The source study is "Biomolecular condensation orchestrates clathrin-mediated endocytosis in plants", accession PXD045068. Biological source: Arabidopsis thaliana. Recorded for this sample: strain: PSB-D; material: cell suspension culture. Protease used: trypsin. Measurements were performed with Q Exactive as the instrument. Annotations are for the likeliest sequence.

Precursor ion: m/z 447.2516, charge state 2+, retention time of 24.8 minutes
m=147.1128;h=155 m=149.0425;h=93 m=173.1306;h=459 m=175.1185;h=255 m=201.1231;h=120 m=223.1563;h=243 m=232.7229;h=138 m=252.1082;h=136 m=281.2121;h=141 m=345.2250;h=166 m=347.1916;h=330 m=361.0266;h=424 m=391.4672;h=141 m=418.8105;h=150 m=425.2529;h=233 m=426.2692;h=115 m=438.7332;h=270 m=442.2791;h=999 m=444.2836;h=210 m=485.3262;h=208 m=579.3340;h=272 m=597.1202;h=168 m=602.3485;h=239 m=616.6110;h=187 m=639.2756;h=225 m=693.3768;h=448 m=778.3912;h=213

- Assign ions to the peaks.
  {"y1 +R": 175.1185, "y3 +GI": 345.2250, "y4 +P": 442.2791, "y5 +H": 579.3340, "y6 +N": 693.3768, "y6²⁺": 347.1916, "b2 +SL": 201.1231, "y4-NH3": 425.2529, "a2": 173.1306, "prec-NH3²⁺": 438.7332, "NH internal": 252.1082}

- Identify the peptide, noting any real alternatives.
  SLNHPGIR (secure)

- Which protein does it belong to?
  Transducin/WD40 repeat-like superfamily protein (TWD40-2, F4KIH8), residues 893 to 900; number of other genes with the same peptide: 6.

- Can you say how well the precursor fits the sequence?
  Error in ppm: +0.8 (calculated m/z 447.2512).